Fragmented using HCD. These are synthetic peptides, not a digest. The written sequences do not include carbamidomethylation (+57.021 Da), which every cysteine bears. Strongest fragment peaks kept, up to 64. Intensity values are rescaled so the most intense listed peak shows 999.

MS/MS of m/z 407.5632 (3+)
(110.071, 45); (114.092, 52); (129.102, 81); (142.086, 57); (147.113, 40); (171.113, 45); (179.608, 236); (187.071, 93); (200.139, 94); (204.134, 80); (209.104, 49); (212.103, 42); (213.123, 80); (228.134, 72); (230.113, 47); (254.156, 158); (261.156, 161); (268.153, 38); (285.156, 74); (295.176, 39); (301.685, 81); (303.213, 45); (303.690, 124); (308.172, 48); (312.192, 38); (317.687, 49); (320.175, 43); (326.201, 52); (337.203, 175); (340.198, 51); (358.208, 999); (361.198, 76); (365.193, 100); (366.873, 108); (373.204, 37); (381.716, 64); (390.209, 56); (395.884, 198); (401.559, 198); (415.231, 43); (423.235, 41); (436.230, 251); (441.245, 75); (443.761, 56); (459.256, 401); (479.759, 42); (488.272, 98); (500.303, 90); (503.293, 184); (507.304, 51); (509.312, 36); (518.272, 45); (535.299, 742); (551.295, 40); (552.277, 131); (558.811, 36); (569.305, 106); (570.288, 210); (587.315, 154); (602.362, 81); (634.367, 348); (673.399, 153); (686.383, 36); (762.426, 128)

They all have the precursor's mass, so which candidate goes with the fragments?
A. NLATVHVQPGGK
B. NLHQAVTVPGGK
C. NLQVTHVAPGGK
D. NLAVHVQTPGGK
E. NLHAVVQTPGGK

Option E, NLHAVVQTPGGK. b and y ion matches: 6 for A, 7 for B, 6 for C, 15 for D and 17 for E.

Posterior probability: 0.99
Ions assigned: 110.071 Imm-H; 129.102 y1-H2O; 147.113 y1; 171.113 int. AV; 179.608 y4^2; 200.139 a2; 204.134 y2; 209.104 int. HA; 212.103 int. PGG; 228.134 b2; 230.113 int. QT; 261.156 y3; 268.153 b5^2; 285.156 y6-H2O^2; 308.172 int. HAV; 317.687 b6^2; 340.198 y4-H2O; 358.208 y4; 365.193 b3; 373.204 b7-NH3^2; 381.716 b7^2; 401.559 prec-H2O^3; 423.235 b8-H2O^2; 436.230 b4; 441.245 y5-H2O; 459.256 y5; 488.272 y10-H2O^2; 507.304 a5; 518.272 b5-NH3; 535.299 b5; 569.305 y6-H2O; 570.288 y6-NH3; 587.315 y6; 634.367 b6; 686.383 y7; 762.426 b7